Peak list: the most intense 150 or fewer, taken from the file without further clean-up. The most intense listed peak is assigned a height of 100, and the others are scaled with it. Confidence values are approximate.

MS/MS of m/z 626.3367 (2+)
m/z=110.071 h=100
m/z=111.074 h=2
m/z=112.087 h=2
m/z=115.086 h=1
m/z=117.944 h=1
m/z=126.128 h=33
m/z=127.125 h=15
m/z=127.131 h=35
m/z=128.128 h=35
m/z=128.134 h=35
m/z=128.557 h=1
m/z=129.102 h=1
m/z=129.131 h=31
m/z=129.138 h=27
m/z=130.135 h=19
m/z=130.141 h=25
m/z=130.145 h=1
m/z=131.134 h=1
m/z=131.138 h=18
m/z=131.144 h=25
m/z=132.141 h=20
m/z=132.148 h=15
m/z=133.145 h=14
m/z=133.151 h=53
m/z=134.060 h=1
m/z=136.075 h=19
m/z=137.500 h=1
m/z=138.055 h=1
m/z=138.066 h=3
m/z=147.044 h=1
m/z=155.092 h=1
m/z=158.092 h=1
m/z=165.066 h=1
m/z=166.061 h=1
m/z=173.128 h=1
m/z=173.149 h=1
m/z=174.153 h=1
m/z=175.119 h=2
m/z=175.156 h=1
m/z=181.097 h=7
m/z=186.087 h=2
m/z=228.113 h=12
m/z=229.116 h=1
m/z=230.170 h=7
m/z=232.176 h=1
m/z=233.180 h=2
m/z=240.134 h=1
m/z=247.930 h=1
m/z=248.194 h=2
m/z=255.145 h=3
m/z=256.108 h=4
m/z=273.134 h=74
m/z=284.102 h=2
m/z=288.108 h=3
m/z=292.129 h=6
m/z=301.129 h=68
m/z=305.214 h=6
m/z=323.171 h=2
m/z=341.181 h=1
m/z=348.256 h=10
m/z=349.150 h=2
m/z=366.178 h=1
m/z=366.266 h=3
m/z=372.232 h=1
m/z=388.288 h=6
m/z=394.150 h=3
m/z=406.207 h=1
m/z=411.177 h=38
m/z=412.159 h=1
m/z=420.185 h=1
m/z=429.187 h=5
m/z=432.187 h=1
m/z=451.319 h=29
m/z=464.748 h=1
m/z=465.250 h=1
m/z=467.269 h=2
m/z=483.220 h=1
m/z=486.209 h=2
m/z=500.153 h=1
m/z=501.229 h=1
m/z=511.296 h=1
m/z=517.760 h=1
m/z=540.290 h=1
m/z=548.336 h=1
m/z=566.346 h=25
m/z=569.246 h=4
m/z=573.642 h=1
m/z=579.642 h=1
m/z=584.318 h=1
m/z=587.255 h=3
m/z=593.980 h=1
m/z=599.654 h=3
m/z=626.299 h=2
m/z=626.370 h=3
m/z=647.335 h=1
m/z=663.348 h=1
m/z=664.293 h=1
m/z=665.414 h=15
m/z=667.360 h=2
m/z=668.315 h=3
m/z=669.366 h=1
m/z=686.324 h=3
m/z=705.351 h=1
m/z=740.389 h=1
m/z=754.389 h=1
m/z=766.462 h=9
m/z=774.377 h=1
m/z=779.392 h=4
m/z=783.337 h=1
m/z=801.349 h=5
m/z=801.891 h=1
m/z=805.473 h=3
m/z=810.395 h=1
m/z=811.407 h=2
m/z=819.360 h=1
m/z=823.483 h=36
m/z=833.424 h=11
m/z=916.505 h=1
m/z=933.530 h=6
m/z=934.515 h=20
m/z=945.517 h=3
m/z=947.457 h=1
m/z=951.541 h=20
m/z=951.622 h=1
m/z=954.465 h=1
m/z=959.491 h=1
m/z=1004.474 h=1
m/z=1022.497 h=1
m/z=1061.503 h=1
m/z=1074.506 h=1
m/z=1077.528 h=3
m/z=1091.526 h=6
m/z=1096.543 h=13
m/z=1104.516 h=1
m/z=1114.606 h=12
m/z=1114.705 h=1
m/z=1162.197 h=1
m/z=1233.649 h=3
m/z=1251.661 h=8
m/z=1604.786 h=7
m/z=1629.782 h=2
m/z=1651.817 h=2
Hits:
  HYQGTVDK[+304.2071], secure, 99%
Modifications: a TMTpro tag on K8
Monoisotopic mass: 1250.6580 Da
Organism: Rattus norvegicus
Measured neutral mass: 1250.659 Da
Matched peaks: 451.319 [y1], 566.346 [y2], 665.414 [y3], 766.462 [y4], 823.483 [y5], 951.541 [y6], 1114.606 [y7], 301.129 [b2], 429.187 [b3], 486.209 [b4], 587.255 [b5], 686.324 [b6], 801.349 [b7], 548.336 [y2-H2O], 805.473 [y5-H2O], 933.530 [y6-H2O], 934.515 [y6-NH3], 467.269 [y6-H2O²⁺], 411.177 [b3-H2O], 412.159 [b3-NH3], 569.246 [b5-H2O], 668.315 [b6-H2O], 783.337 [b7-H2O], 273.134 [a2], 1251.661 [parent], 158.092 [int(QG-CO)], 186.087 [int(QG)], 292.129 [int(YQ)], 349.150 [int(YQG)], 110.071 [immonium H], 136.075 [immonium Y], 305.214 [cleaved tag], 126.128 [tag reporter], 127.125 [tag reporter], 127.131 [tag reporter], 128.128 [tag reporter], 128.134 [tag reporter], 129.131 [tag reporter], 129.138 [tag reporter], 130.135 [tag reporter], 130.141 [tag reporter], 130.145 [tag reporter], 131.134 [tag reporter], 131.138 [tag reporter], 131.144 [tag reporter], 132.141 [tag reporter], 132.148 [tag reporter], 133.145 [tag reporter], 133.151 [tag reporter], 111.074 [immonium H isotope]

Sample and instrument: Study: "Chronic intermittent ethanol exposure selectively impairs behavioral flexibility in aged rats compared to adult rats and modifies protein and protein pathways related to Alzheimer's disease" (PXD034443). The sample was sourced from Rattus norvegicus. Conditions of this sample: material: hippocampus; time: aged (70 weeks old at start); extract: phosphopeptide enrichment; tmt mix: ethanol gavage and water gavage rats; fraction: 5. Proteolytic enzyme: trypsin. Measurements were performed with Q Exactive HF as the instrument.